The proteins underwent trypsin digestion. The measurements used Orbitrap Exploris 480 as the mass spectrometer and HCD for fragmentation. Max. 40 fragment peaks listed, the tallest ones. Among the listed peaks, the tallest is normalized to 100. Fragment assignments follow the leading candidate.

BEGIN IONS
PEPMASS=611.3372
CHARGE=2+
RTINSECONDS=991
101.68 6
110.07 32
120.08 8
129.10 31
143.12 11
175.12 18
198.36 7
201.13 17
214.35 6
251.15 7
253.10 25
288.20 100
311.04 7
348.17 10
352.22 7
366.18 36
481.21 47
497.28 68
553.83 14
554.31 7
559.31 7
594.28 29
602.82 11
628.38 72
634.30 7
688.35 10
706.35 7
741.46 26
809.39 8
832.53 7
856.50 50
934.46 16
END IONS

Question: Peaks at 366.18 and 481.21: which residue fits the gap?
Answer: For a gap of 115.03, the match is aspartate (D), with residue mass 115.03.

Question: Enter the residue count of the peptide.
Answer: The peptide has 10 residues.

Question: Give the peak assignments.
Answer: y1 +R = 175.12 | y2 +L = 288.20 | y5 +PKD = 628.38 | y6 +I = 741.46 | y7 +D = 856.50 | y8(2+) +H = 497.28 | y9(2+) +I = 553.83 | b3 +DIH = 366.18 | b4 +D = 481.21 | b5 +I = 594.28 | b8 +PKD = 934.46 | b3-H2O = 348.17 | a2 = 201.13 | precursor-NH3(2+) = 602.82 | int(IH) = 251.15 | int(HD) = 253.10 | imm. H = 110.07

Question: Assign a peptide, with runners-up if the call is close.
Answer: DIHDIPKDLR, 99%

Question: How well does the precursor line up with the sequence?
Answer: The m/z should be 611.3329 in theory, so the error is +7.0 ppm.